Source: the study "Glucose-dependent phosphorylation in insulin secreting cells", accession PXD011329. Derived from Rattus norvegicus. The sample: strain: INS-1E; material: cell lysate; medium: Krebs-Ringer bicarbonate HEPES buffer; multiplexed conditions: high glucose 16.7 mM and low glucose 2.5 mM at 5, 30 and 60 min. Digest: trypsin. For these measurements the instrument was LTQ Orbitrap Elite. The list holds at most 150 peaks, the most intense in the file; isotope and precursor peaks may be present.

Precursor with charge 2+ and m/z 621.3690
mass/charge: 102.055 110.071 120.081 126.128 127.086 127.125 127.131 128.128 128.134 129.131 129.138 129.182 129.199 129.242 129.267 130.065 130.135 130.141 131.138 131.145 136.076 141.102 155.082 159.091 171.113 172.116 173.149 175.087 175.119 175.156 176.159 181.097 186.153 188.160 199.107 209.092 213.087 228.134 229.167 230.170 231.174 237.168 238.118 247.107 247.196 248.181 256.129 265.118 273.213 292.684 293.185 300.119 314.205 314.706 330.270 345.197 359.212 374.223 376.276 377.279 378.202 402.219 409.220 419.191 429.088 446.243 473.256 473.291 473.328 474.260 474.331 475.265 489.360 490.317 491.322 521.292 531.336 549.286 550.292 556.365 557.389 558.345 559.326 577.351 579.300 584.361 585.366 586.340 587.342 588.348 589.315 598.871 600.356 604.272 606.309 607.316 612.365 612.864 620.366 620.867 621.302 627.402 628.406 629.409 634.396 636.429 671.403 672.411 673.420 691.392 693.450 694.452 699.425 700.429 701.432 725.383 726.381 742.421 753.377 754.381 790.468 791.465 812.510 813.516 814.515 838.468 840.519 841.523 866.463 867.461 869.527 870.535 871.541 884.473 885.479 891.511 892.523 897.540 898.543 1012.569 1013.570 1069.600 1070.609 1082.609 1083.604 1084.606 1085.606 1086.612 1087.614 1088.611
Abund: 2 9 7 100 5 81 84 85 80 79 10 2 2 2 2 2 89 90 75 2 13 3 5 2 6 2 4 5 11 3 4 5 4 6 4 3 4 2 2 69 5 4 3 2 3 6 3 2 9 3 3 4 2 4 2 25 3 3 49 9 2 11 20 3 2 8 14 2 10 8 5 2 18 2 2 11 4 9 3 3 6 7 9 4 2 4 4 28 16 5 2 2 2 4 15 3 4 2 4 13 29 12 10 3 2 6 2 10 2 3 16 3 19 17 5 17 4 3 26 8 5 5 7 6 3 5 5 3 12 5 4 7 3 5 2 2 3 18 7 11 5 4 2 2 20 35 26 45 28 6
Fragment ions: 376.276 y1, 489.360 y2, 636.429 y3, 693.450 y4, 840.519 y5, 897.540 y6, 345.197 b1, 402.219 b2, 549.286 b3, 606.309 b4, 753.377 b5, 866.463 b6, 374.223 a2, 521.292 a3, 725.383 a5, 838.468 a6, 612.365 prec-H2O(2+), 120.081 immonium F, 230.170 cleaved tag, 126.128 reporter ion, 127.125 reporter ion, 127.131 reporter ion, 128.128 reporter ion, 128.134 reporter ion, 129.131 reporter ion, 129.138 reporter ion, 130.135 reporter ion, 130.141 reporter ion, 131.138 reporter ion, 131.145 reporter ion, 231.174 cleaved tag isotope, 377.279 y1 isotope, 550.292 b3 isotope, 607.316 b4 isotope, 612.864 prec-H2O(2+) isotope, 694.452 y4 isotope, 726.381 a5 isotope, 754.381 b5 isotope, 841.523 y5 isotope, 867.461 b6 isotope, 898.543 y6 isotope
ID: (tmt)-DGFGFIK(tmt) (confident)
PTMs: a TMT 6/10/11-plex tag on the N-terminus and a TMT 6/10/11-plex tag on K7 | Monoisotopic mass: 1240.7222 Da | Precursor mass error: +1.0 ppm | Matched intensity: 61% | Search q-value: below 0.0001